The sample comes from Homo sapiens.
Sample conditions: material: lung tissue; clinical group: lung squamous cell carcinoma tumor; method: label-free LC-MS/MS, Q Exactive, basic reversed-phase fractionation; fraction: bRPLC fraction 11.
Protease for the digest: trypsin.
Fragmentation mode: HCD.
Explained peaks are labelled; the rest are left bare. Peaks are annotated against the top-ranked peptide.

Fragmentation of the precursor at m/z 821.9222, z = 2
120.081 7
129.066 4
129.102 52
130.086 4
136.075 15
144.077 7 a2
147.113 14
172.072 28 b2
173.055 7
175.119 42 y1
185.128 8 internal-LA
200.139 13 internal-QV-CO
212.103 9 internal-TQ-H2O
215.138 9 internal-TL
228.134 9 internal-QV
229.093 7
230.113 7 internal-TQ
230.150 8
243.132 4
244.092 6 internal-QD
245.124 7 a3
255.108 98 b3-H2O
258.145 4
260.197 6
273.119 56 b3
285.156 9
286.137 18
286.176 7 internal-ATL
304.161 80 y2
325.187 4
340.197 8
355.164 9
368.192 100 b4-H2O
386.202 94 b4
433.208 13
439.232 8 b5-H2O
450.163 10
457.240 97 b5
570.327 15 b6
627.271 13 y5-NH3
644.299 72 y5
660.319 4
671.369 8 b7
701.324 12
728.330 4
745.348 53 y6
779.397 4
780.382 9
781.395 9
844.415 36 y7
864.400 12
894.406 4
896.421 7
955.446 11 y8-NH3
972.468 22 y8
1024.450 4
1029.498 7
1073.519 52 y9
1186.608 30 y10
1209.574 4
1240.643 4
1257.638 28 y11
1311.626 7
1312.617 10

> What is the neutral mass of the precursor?
Taking the proton mass 1.00728 off the m/z and then multiplying by 2 gives 1641.830 Da.

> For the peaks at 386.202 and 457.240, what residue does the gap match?
A residue mass of 71.037, that of alanine (A), matches the observed gap of 71.038.

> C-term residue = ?
Arginine, symbol R.

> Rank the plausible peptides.
(carb)-GATLALTQVTPQDER (confidence 99%)

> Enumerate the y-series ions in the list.
y1, y2, y5, y6, y7, y8, y9, y10 and y11.

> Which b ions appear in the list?
b2, b3, b4, b5, b6 and b7.

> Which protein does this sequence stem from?
Cell surface glycoprotein MUC18 (MCAM, P43121), residues 98 to 112.